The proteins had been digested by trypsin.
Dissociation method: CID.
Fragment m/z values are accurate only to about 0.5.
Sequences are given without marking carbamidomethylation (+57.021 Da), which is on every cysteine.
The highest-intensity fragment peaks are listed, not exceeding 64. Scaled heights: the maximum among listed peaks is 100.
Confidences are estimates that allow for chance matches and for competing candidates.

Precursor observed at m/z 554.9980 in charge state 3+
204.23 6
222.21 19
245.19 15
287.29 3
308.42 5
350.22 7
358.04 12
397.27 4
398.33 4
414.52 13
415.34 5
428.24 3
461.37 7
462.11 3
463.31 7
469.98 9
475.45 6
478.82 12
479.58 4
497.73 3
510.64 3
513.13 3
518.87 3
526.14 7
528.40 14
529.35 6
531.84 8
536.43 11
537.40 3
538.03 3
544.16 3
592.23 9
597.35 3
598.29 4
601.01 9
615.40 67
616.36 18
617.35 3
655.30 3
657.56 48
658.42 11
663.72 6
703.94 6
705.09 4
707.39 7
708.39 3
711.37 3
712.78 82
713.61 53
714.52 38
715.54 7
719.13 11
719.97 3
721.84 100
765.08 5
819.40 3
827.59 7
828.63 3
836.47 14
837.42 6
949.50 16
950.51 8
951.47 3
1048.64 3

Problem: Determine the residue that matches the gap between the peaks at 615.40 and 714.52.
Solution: Measured gap 99.12 versus residue mass 99.07: a match to valine (V).

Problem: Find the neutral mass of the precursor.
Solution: 1661.972 Da = 3 × (m/z − 1.00728).

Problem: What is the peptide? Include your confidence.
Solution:
  SK[Label:13C(6)]QLEDELVSLQK[Label:13C(6)]K[Label:13C(6)] (99%)

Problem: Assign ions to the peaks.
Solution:
y12²⁺: 721.84
y5: 615.40
y11²⁺: 657.56
y6: 714.52
b2: 222.21
y5 isotope: 616.36
b8: 949.50
b7: 836.47
y4: 528.40
y7²⁺: 414.52
y8²⁺: 478.82
y9³⁺ or y6²⁺: 358.04
y9²⁺: 536.43
y10²⁺: 601.01
y8-H2O²⁺: 469.98
b8 isotope: 950.51
y6 isotope: 715.54
b3: 350.22
b6: 707.39
y7: 827.59
b4: 463.31
b2-H2O: 204.23
y4 isotope: 529.35
b7 isotope: 837.42
y3-H2O: 397.27
b9: 1048.64
y7 isotope: 828.63
b6 isotope: 708.39
b7-NH3: 819.40
y2: 287.29

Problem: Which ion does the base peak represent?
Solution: The identity of the m/z 721.84 peak is y12²⁺: the last 12 residues (QLEDELVSLQKK), charge 2+.

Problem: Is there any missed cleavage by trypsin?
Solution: No site was missed.

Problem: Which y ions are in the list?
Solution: y2, y4, y5, y6, y7, y8, y9, y10, y11 and y12.

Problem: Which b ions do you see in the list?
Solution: b2, b3, b4, b6, b7, b8 and b9.